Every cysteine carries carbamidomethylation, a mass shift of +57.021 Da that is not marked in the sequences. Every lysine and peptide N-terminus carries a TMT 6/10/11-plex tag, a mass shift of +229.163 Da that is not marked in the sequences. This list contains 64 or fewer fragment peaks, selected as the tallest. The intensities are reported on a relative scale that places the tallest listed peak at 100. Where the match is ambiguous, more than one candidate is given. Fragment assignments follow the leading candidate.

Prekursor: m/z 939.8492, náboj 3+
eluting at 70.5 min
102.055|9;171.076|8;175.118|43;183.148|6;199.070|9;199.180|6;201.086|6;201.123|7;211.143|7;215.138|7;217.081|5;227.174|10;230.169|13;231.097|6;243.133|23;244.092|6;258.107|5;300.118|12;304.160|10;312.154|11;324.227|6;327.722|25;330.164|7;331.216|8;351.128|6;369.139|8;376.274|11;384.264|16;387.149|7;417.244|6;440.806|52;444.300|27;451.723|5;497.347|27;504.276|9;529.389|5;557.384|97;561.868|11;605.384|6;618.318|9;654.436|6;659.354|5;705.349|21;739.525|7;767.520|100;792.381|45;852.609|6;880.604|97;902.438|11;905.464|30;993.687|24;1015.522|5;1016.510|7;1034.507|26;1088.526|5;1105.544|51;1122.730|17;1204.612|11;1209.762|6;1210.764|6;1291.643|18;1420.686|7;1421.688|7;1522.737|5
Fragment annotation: 175.118 is y1 +R; 304.160 is y2 +E; 417.244 is y3 +L; 504.276 is y4 +S; 618.318 is y5 +N; 705.349 is y6 +S; 792.381 is y7 +S; 905.464 is y8 +I; 1034.507 is y9 +E; 1105.544 is y10 +A; 1204.612 is y11 +V; 1291.643 is y12 +S; 1420.686 is y13 +E; 331.216 is b1 +T; 444.300 is b2 +L; 557.384 is b3 +L; 654.436 is b4 +P; 767.520 is b5 +L; 880.604 is b6 +L; 993.687 is b7 +L; 1122.730 is b8 +E; 1209.762 is b9 +S; 1088.526 is y10-NH3; 529.389 is a3; 739.525 is a5; 852.609 is a6; 183.148 is internal LP-CO; 199.070 is internal ES-H2O; 199.180 is internal LL-CO; 201.086 is internal AE; 201.123 is internal IS; 211.143 is internal LP; 215.138 is internal LE-CO; 217.081 is internal ES; 227.174 is internal LL; 231.097 is internal TE; 243.133 is internal LE; 312.154 is internal LES-H2O; 324.227 is internal LLP; 330.164 is internal LES; 102.055 is immonium E; 230.169 is tag ion; 1210.764 is b9+i; 1421.688 is y13+i
Putative IDs:
1. TLLPLLLESSTESVAEISSNSLER (99%)
Chemical formula: C119[13C]4H210N29[15N]O44
Mass error: +1.3 ppm
Bonds covered: 22 of 23
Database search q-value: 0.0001
Protein: E3 ubiquitin-protein ligase UBR4 (UBR4, Q5T4S7)
Location: 1313-1336
Species: Homo sapiens
Observed mass: 2816.526 Da

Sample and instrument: Organism(s): Homo sapiens. The study asks what the histone methyltransferase KMT9 does in lung cancer cells. A549 lung adenocarcinoma cells were transfected with control siRNA or siRNA against KMT9alpha (4 replicates each), and proteomes were compared by TMT multiplexing alongside RNA-Seq and functional assays. Sample conditions: strain: A549; material: cells; time: 3 days after transfection; medium: DMEM with 10% fetal calf serum; mixed conditions: siControl and siKMT9alpha knock-down, 4 replicates each. The digestion used trypsin. Tandem mass spectra were obtained on Q Exactive by means of HCD fragmentation.